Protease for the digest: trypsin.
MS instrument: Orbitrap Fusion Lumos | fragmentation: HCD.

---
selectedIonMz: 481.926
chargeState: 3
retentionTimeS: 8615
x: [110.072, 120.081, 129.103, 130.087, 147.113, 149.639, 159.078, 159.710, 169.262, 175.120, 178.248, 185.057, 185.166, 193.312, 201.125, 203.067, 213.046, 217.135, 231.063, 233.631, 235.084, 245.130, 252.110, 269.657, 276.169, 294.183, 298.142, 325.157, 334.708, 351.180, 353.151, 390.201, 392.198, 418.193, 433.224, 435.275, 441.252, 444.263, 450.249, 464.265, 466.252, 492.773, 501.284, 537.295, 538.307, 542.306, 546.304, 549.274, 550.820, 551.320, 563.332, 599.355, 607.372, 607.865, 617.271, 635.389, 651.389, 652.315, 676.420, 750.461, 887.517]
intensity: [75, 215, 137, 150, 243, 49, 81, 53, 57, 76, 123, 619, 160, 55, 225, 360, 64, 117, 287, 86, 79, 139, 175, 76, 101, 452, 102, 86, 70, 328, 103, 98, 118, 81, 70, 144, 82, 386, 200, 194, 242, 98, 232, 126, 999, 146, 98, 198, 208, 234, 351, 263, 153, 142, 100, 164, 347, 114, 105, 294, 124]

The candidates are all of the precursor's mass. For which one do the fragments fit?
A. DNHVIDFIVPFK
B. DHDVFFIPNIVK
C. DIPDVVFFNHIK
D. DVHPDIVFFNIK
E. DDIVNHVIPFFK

Chosen: E (DDIVNHVIPFFK). b and y ions matched to peaks: 3 for A, 1 for B, 1 for C, 1 for D and 12 for E.

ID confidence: very high
Annotated peaks:
| m/z | ion |
|---|---|
| 110.072 | imm H |
| 120.081 | imm F |
| 129.103 | y_1-H2O |
| 130.087 | y_1-NH3 |
| 147.113 | y_1 |
| 203.067 | a_2 |
| 217.135 | PF-CO internal |
| 231.063 | b_2 |
| 245.130 | PF internal |
| 252.110 | NH internal |
| 269.657 | y_4 2+ |
| 294.183 | y_2 |
| 351.180 | VNH internal |
| 392.198 | PFF internal |
| 441.252 | y_3 |
| 444.263 | y_7 2+ |
| 450.249 | VNHV internal |
| 464.265 | IVNH internal |
| 492.773 | y_8-NH3 2+ |
| 501.284 | y_8 2+ |
| 538.307 | y_4 |
| 542.306 | y_9-NH3 2+ |
| 550.820 | y_9 2+ |
| 551.320 | y_9 2+ isotope |
| 651.389 | y_5 |
| 750.461 | y_6 |
| 887.517 | y_7 |